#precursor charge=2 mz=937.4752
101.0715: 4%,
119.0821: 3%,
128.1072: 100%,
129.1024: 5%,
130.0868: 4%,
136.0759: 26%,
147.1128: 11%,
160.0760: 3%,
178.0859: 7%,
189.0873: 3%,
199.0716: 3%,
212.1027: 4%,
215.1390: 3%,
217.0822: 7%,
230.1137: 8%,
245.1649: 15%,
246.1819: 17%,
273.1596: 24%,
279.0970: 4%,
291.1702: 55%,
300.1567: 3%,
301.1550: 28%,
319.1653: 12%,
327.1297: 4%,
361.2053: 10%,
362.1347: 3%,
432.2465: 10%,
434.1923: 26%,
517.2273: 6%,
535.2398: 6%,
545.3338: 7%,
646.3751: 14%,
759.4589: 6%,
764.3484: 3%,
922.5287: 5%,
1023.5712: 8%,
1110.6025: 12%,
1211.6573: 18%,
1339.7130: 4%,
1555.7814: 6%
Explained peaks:
147.1128	y1 +K
246.1819	y2 +V
361.2053	y3 +D
432.2465	y4 +A
545.3338	y5 +L
646.3751	y6 +T
759.4589	y7 +I
922.5287	y8 +Y
1023.5712	y9 +T
1110.6025	y10 +S
1211.6573	y11 +T
1339.7130	y12 +Q
1555.7814	y14 +DT
319.1653	b2 +[Acetyl]-LY
434.1923	b3 +D
535.2398	b4 +T
764.3484	b6 +QT
129.1024	y1-18
130.0868	y1-17
301.1550	b2-18
517.2273	b4-18
128.1072	a1
291.1702	a2
189.0873	int. TS
199.0716	int. DT-18
212.1027	int. TQ-18
215.1390	int. IT
217.0822	int. DT
230.1137	int. TQ
279.0970	int. YD
300.1567	int. LAD
101.0715	Q immonium
136.0759	Y immonium
Best candidate: [Acetyl]-LYDTQTSTYITLADVK, probability 0.85; else something else, probability 0.15
Elemental formula: C84H132N18O30 | Theoretical neutral mass: 1872.9357 Da | Precursor mass error: +0.1 ppm | Share of listed intensity explained: 88% | Bonds covered: 14 of 15

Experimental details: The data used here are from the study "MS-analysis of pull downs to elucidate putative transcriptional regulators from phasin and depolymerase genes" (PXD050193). organism=Cupriavidus necator H16. Experimental condition: strain: Re2058/pCB113 (derived from H16); material: promoter pull-down eluate from crude protein extract; medium: mineral salts medium with canola oil and urea; treatment: promoter DNA pull-down. Proteins were digested with trypsin. For these measurements the instrument was Q Exactive HF. Fragment peaks have been charge-reduced to 1+ wherever their charge could be determined.